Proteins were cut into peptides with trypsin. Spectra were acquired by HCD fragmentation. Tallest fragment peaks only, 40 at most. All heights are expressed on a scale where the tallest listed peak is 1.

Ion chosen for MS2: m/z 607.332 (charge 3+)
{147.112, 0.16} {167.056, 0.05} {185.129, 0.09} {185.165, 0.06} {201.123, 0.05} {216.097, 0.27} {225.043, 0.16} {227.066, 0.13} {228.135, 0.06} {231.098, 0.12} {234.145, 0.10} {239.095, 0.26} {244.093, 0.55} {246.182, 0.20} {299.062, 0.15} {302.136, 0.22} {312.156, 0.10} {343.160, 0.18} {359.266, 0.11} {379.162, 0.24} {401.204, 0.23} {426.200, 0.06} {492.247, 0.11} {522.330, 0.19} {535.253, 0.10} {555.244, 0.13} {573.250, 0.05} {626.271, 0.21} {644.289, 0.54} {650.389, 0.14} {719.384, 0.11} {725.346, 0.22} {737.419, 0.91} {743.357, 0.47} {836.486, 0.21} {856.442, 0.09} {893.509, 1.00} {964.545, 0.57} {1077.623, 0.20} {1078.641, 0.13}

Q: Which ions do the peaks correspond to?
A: 147.112 y1 | 246.182 y2 | 359.266 y3 | 522.330 y4 | 650.389 y5 | 737.419 y6 | 836.486 y7 | 893.509 y8 | 964.545 y9 | 1077.623 y10 | 244.093 b2 | 343.160 b3 | 573.250 b5 | 644.289 b6 | 743.357 b7 | 856.442 b8 | 227.066 b2-17 | 426.200 b4-18 | 555.244 b5-18 | 725.346 b7-18 | 216.097 a2 | 185.129 internal LA | 201.123 internal VT | 228.135 internal QV | 231.098 internal TE | 302.136 internal TEA | 379.162 internal SQY | 401.204 internal VTEA | 492.247 internal SQYI

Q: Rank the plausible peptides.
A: DQVTEAVLAGVSQYIVK
Certainty: very strong, 99%

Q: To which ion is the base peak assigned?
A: What appears at m/z 893.509 is y8, namely the last 8 residues (GVSQYIVK), charge 1+.

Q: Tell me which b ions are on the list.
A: b2, b3, b5, b6, b7 and b8.